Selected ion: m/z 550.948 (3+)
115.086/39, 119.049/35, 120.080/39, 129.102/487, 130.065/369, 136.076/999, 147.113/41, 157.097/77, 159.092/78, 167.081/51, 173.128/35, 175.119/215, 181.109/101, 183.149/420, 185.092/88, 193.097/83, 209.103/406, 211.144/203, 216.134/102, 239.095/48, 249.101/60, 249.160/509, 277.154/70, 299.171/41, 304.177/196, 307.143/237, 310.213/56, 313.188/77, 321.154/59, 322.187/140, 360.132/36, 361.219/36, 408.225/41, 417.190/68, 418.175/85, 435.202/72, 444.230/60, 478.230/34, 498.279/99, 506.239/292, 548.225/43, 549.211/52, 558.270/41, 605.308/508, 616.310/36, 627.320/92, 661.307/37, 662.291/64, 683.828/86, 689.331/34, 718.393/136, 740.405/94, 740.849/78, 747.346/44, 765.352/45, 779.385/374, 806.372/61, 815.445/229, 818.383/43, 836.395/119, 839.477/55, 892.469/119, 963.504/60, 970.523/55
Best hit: GYKEWTAPIVAQC(cam)K - near certain
Mods: carbamidomethylation on C13
Elemental formula: C75H115N19O21S
Monoisotopic mass: 1649.8236 Da
Explained intensity: 43%
Backbone bonds with an ion: 9 of 13
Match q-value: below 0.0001
Protein match: Uncharacterized protein (LtaPh_3538400, A0A640KV72)
Taxon: Leishmania tarentolae
Observed mass: 1649.822 Da
Stretches of unproven order: G1-E4, W5-T6
Assigned peaks:
147.113 y1 +K
307.143 y2 +C(cam)
435.202 y3 +Q
506.239 y4 +A
605.308 y5 +V
718.393 y6 +I
815.445 y7 +P
408.225 y7²⁺
478.230 b4
765.352 b6 +WT
836.395 b7 +A
129.102 y1-H2O
417.190 y3-H2O
418.175 y3-NH3
747.346 b6-H2O
818.383 b7-H2O
193.097 a2
299.171 internal-VAQ
310.213 internal-PIV
360.132 internal-AQC(cam)
136.076 imm Y
159.092 imm W
Probably mixed in: HAIPFWSSR [z=2] - y1 175.119, b2 209.103, b3 322.187, y6 779.385, y7 892.469, y8 963.504

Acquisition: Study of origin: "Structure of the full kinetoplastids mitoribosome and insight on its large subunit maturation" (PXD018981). Species in the dataset: Leishmania tarentolae and Trypanosoma cruzi cruzi. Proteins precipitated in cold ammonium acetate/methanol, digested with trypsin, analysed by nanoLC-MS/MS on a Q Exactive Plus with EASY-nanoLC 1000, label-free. The proteins were cleaved with trypsin. Fragmentation by HCD.